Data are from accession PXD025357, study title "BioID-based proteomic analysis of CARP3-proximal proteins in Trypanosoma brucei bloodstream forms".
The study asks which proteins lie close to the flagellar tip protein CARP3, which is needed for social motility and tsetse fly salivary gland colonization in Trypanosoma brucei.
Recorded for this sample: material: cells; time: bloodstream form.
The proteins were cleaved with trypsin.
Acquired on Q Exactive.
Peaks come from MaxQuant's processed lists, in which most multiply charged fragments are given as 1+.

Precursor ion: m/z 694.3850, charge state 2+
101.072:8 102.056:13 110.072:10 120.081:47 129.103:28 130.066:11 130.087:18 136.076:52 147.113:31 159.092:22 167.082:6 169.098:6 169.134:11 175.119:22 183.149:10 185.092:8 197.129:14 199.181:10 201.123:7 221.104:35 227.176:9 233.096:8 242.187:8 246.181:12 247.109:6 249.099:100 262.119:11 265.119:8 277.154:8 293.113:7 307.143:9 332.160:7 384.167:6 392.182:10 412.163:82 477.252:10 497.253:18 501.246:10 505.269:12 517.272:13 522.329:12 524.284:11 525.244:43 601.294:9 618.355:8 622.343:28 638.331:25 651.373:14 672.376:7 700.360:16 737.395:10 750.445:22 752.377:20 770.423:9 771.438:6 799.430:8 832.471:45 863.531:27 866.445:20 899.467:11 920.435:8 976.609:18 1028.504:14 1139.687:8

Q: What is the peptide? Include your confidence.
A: [Gln->pyro-Glu]-QHYLLVEYLVK
Posterior probability: 99%
Next best: n/a

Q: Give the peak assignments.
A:
249.099 → b2
412.163 → b3
136.076 → Imm-Y
525.244 → b4
221.104 → a2
147.113 → y1
129.103 → y1-18
863.531 → y7
638.331 → b5
750.445 → y6
866.445 → b7
976.609 → y8
130.087 → y1-17
497.253 → a4
651.373 → y5
102.056 → Imm-E
522.329 → y4
246.181 → y2
505.269 → LVEY internal
737.395 → b6
392.182 → VEY internal
199.181 → LL-28 internal
110.072 → Imm-H
227.176 → LL internal
277.154 → YL internal
101.072 → Imm-Q
265.119 → EY-28 internal
293.113 → EY internal
384.167 → a3

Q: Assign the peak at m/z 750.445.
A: m/z 750.445, ion y6, the last 6 residues (VEYLVK), charge 1+.

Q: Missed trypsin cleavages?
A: Missed cleavages: none.